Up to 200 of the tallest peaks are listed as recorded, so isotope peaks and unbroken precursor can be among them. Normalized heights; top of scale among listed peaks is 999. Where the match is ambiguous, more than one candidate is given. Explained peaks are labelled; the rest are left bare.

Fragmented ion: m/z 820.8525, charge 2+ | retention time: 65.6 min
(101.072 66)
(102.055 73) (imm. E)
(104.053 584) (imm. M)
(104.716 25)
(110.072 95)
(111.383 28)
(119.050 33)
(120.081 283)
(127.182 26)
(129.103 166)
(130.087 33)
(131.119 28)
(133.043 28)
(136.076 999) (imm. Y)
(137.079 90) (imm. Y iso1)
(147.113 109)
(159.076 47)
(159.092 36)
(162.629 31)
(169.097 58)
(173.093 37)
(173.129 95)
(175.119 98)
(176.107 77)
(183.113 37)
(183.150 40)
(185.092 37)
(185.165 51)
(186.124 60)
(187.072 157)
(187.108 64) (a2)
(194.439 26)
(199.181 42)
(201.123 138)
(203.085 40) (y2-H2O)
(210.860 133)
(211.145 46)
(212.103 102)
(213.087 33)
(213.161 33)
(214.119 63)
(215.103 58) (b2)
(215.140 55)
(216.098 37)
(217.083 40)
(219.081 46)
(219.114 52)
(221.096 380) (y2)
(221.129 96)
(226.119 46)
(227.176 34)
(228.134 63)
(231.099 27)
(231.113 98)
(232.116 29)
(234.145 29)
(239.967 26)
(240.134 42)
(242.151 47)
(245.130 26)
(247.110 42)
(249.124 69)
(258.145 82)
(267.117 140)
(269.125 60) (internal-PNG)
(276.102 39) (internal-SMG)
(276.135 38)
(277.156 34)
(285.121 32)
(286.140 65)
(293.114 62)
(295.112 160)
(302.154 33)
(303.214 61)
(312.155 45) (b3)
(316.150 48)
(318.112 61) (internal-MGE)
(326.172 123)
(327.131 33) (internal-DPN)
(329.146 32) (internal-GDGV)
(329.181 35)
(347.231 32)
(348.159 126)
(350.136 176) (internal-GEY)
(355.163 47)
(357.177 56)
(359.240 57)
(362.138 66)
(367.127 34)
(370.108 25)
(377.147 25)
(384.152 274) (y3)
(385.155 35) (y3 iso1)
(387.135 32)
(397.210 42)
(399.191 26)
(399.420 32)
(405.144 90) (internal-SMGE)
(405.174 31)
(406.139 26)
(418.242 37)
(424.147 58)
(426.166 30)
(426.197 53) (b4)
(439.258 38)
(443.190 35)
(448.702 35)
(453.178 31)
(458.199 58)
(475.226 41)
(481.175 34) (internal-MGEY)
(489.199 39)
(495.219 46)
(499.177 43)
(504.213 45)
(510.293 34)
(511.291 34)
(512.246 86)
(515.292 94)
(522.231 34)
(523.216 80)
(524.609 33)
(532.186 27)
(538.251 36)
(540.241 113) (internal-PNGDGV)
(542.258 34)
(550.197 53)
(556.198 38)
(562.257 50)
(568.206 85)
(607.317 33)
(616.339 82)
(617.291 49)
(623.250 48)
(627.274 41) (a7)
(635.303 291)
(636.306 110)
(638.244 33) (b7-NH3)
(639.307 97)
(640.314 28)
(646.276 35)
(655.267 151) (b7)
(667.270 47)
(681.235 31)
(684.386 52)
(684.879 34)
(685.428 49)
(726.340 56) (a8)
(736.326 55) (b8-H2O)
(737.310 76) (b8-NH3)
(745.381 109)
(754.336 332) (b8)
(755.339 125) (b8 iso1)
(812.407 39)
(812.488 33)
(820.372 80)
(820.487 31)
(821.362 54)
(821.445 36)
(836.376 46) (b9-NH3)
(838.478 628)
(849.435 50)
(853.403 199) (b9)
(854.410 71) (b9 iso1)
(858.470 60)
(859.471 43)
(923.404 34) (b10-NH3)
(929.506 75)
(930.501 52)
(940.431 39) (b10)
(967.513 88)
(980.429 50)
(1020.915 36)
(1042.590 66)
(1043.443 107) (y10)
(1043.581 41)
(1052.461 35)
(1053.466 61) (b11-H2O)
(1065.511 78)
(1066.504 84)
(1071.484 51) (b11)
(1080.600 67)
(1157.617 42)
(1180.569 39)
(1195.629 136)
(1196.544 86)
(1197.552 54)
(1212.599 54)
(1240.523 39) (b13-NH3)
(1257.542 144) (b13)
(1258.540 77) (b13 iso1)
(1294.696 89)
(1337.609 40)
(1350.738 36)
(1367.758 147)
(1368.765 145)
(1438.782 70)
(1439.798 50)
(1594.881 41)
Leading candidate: VDPNGDGVVSMGEYMA (prob. 99%)
Chemical formula: C68H105N17O26S2 | Theoretical neutral mass: 1639.6858 Da | Share of listed intensity explained: 34% | Bond coverage: 11 of 15 | Measured neutral mass: 1639.690 Da | Peptide ends: one end was not made by the enzyme | Order taken from the database: V1-D2, G5-D6, G12-E13, M15-A16

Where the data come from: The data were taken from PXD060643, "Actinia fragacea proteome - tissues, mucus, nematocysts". The biological material was derived from Actinia fragacea. Recorded for this sample: extract: SDT buffer protein extract, trypsin digest. The protease used was trypsin. These are HCD spectra acquired on Q Exactive HF.